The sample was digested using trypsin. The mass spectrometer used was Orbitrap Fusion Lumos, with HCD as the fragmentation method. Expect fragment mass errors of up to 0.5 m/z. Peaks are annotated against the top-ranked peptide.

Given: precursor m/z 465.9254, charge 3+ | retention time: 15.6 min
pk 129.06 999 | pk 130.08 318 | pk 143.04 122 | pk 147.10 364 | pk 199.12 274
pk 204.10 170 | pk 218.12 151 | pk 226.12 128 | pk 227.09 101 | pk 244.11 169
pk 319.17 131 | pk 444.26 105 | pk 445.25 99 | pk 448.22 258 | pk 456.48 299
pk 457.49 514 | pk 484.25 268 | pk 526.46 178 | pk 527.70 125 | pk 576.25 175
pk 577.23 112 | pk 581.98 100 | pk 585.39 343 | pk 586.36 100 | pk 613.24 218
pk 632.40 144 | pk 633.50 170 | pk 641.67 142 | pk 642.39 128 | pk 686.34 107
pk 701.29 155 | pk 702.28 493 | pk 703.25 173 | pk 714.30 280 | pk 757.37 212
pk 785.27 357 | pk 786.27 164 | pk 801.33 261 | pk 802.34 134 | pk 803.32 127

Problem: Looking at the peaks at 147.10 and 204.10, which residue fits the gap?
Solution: The peaks are 57.00 apart, matching glycine (G) with residue mass 57.02.

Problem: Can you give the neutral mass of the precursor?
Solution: The value is 1394.754 Da, the product of (m/z − 1.00728) and 3.

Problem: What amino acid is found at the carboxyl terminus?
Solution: Lysine, K.

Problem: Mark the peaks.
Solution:
147.10	y1 +K
204.10	y2 +G
319.17	y3 +D
585.39	y10 2+
129.06	y1-H2O
199.12	a2

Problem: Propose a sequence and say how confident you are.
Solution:
1. LIDKIDHNKDGK (prob. 0.99)

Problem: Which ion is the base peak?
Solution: At m/z 129.06 the ion is y1-H2O, which denotes the last residue (K), charge 1+ after loss of water.